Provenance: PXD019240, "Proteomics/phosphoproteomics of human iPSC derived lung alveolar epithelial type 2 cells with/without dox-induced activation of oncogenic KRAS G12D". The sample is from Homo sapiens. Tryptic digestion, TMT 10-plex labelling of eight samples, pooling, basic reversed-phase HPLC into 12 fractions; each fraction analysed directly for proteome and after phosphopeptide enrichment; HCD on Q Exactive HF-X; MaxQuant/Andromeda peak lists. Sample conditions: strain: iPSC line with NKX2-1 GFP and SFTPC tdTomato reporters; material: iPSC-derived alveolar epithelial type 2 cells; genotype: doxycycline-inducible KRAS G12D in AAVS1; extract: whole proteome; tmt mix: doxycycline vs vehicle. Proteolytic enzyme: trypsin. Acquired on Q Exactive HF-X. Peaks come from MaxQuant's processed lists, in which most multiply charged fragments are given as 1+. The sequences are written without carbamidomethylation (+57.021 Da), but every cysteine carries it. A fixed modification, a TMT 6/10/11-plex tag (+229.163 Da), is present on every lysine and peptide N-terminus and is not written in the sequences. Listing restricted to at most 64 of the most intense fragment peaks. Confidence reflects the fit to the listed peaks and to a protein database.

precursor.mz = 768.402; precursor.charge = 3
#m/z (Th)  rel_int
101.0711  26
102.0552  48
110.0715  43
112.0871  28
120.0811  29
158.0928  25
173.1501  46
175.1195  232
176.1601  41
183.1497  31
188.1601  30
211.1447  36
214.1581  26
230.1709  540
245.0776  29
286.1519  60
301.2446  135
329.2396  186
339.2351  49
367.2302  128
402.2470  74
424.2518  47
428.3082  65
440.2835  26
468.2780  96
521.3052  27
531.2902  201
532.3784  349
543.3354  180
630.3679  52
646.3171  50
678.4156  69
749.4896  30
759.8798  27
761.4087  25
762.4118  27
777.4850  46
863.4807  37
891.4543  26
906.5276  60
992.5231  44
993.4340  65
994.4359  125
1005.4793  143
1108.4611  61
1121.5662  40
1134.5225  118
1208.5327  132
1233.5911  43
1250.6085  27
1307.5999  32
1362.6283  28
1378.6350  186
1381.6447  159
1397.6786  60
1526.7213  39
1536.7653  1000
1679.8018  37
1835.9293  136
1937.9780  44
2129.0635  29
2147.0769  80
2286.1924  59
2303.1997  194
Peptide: HTPLVEFEEEESDKR
Probability correct: 99%
Modifications: only the fixed ones; Formula: C95[13C]8H161N23[15N]2O34; Calculated monoisotopic mass: 2302.1847 Da; Cleavages seen: 11 of 14; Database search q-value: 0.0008; Protein: Methylcrotonoyl-CoA carboxylase subunit alpha, mitochondrial (MCCC1, Q96RQ3); Residues: 708-722; Order taken from the database: P3-L4, E11-D13
Annotation: 175.1195 (y1 +R), 532.3784 (y2 +K), 863.4807 (y5 +ESD), 992.5231 (y6 +E), 1121.5662 (y7 +E), 1250.6085 (y8 +E), 1397.6786 (y9 +F), 1526.7213 (y10 +E), 1835.9293 (y13 +PLV), 367.2302 (b1 +H), 468.2780 (b2 +T), 678.4156 (b4 +PL), 777.4850 (b5 +V), 906.5276 (b6 +E), 158.0928 (y1-NH3), 1233.5911 (y8-NH3), 339.2351 (a1), 440.2835 (a2), 749.4896 (a5), 2303.1997 (parent), 102.0552 (imm(E)), 110.0715 (imm(H)), 112.0871 (imm(R-NH3)), 120.0811 (imm(F)), 230.1709 (whole tag)